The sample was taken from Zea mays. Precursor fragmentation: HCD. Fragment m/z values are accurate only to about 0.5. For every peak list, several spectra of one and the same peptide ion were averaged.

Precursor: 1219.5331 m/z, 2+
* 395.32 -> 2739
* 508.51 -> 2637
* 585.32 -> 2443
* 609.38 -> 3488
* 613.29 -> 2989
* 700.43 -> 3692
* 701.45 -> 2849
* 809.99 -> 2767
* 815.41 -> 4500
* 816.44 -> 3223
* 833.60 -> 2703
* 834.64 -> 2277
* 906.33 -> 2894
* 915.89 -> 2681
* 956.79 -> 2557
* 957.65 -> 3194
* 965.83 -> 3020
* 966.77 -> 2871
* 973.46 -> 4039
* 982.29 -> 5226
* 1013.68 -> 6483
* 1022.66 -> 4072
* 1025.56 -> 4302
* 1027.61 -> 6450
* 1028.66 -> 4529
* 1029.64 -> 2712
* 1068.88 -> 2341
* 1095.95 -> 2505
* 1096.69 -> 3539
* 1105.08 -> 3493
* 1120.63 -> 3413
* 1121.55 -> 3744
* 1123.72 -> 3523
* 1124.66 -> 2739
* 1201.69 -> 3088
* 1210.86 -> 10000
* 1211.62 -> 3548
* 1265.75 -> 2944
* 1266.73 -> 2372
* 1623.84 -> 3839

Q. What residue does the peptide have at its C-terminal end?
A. The residue is lysine (K).

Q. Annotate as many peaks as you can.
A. 395.32 -> y3; 508.51 -> y4; 609.38 -> y5; 833.60 -> y7; 1120.63 -> y10; 1623.84 -> y15; 982.29 -> y18²⁺; 1025.56 -> y19²⁺; 1068.88 -> y20²⁺; 613.29 -> b6; 700.43 -> b7; 815.41 -> b8; 973.46 -> b10; 1022.66 -> b20²⁺; 585.32 -> a6; 1210.86 -> precursor-H2O²⁺

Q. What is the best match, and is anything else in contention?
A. TEASSHSDGTTEDATDSHTLFTK
Confidence: 99%
Not ruled out: -